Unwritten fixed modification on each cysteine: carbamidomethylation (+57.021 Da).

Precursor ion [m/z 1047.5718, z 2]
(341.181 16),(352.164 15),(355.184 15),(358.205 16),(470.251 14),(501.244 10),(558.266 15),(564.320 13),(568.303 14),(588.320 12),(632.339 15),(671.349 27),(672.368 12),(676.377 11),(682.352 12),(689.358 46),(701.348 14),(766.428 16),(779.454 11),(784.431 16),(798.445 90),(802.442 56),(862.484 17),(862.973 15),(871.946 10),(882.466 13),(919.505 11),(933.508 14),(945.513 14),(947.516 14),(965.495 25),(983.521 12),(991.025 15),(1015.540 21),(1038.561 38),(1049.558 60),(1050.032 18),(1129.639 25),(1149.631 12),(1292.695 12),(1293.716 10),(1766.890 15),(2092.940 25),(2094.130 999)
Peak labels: 341.181 = y3-NH3+, 358.205 = y3+, 501.244 = b6-H2O+, 558.266 = b7-H2O+, 671.349 = b8-H2O+, 689.358 = b8+, 784.431 = b9-H2O+, 798.445 = y7+, 802.442 = b9+, 945.513 = y8+, 965.495 = b10+, 991.025 = y19++, 1038.561 = parent-H2O++, 1129.639 = y10+, 1149.631 = b12+, 1292.695 = y11+, 2094.130 = parent+
Likeliest peptide: IGSGGFGLIYLAFPTNKPNK (confidence 0.90)
PTMs: none | Molecular formula: C99H152N24O26 | Mass error: -0.9 ppm | Cleavages seen: 7 of 19 | Precursor neutral mass: 2093.129 Da

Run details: The sample comes from Mus musculus. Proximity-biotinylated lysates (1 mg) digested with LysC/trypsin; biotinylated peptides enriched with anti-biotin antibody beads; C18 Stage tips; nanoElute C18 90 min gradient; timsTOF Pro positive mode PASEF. Conditions of this sample: treatment: proximity-dependent biotinylation of Lima1 interactors; extract: anti-biotin antibody enrichment of biotinylated peptides. Protease for the digest: trypsin. Spectra from timsTOF Pro. Where isotope peaks gave a fragment's charge, it was converted to its singly charged m/z.